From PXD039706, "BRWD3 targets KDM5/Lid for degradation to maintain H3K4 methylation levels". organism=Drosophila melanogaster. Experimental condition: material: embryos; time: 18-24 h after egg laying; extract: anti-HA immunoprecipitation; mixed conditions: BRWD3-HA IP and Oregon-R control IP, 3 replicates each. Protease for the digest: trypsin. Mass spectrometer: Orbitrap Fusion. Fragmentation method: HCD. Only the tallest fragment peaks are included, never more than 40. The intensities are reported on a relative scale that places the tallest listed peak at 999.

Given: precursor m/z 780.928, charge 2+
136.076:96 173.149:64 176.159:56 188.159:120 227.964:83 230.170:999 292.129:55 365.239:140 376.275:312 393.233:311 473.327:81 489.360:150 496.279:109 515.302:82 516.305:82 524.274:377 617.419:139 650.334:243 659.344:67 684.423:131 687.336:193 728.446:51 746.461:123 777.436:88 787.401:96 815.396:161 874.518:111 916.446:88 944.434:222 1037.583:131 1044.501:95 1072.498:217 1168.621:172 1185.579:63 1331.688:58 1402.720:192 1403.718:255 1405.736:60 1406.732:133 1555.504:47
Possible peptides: {"(+229.16)-YMYQEQLK(+229.16)": "99%"}
Mods: a TMT 6/10/11-plex tag on the N-terminus and a TMT 6/10/11-plex tag on K8; Share of listed intensity explained: 72%; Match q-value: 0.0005; Protein match: Proteasome subunit beta (Prosbeta5, Q9NHX7); Residues: 270-277; Neutral mass: 1559.841 Da; Residues whose order the peaks leave open: none
Peak identities: immonium Y at 136.076 | intact tag at 230.170 | YQ internal at 292.129 | a1 at 365.239 | y1 at 376.275 | b1 at 393.233 | y2 at 489.360 | a2 at 496.279 | b2 at 524.274 | y3 at 617.419 | a3 at 659.344 | b3 at 687.336 | y4-H2O at 728.446 | y4 at 746.461 | a4 at 787.401 | b4 at 815.396 | y5 at 874.518 | a5 at 916.446 | b5 at 944.434 | y6 at 1037.583 | a6 at 1044.501 | b6 at 1072.498 | y7 at 1168.621 | b7 at 1185.579